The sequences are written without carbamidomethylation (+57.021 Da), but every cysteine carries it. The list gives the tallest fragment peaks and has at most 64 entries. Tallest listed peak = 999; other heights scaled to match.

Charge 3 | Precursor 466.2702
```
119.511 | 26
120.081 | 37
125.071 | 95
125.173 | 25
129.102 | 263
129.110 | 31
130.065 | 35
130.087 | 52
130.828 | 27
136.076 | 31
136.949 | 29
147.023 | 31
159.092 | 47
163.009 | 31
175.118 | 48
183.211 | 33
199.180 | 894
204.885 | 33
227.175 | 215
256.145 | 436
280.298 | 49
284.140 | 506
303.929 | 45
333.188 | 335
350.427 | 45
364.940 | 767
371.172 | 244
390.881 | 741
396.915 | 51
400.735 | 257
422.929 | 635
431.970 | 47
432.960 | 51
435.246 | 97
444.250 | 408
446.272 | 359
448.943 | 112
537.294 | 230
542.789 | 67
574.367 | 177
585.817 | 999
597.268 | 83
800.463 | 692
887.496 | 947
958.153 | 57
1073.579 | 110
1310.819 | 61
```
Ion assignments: 175.118 [y1] | 333.188 [y3] | 446.272 [y4] | 574.367 [y5] | 800.463 [y7] | 400.735 [y7++] | 887.496 [y8] | 444.250 [y8++] | 1073.579 [y9] | 537.294 [y9++] | 585.817 [y10++] | 390.881 [y10+++] | 227.175 [b2] | 435.246 [y8-H2O++] | 199.180 [a2] | 256.145 [internal PW-CO] | 284.140 [internal PW] | 371.172 [internal PWS] | 597.268 [internal PWSPE] | 159.092 [imm(W)]
Best match: ILPWSPEKIGTR
Conf.: near certain, 99%
Chemical formula: C65H105N17O17 | Monoisotopic mass: 1395.7874 Da | Error: +1.0 ppm | Explained intensity: 74% | Backbone bonds with an ion: 8 of 11 | Source protein: Inactive pancreatic lipase-related protein 1 (PNLIPRP1, P54315) | Position in protein: 44-55 | Precursor neutral mass: 1395.789 Da

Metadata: The sample was taken from Homo sapiens. Protease for the digest: trypsin. Ion dissociation was performed by HCD.